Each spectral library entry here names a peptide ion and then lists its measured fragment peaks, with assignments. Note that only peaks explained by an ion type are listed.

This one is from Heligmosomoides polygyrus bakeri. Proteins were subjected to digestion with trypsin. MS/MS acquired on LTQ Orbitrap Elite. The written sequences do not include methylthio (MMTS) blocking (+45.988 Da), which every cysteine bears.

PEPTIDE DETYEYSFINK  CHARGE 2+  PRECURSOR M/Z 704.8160
102.0542 3 Imm-E
120.0802 4 Imm-F
129.1009 12 y(1)-H2O
136.0751 16 Imm-Y
147.1123 9 y(1)
207.1124 1 int(SF-CO)
217.0815 73 a(2)
235.1068 3 int(SF)
237.1232 39 int(TY-CO)
245.0765 100 b(2)
247.1057 5 int(TY-H2O)
261.1556 45 y(2)
265.1180 19 int(TY)
293.1126 13 int(YE)
318.1295 4 a(3)
328.1138 36 b(3)-H2O
346.1245 40 b(3)
374.2364 18 y(3)
376.1533 4 int(ETY-H2O)
380.1593 4 int(YSF-H2O)
394.1613 9 int(ETY)
398.1712 4 int(YSF)
456.1762 2 int(YEY)
491.1785 10 b(4)-H2O
521.3095 12 y(4)
532.2574 2 y(8)++
557.2266 1 int(TYEY)
573.7773 4 y(9)-H2O++
582.7786 1 y(9)++
608.3409 23 y(5)
620.2210 3 b(5)-H2O
695.8098 4 p-H2O++
771.4041 40 y(6)
783.2872 1 b(6)-H2O
870.3162 1 b(7)-H2O
882.4361 7 y(7)-H2O
900.4472 48 y(7)
1017.3851 1 b(8)-H2O
1063.5100 33 y(8)
1146.5432 2 y(9)-H2O
1164.5579 21 y(9)
ID confidence: 99%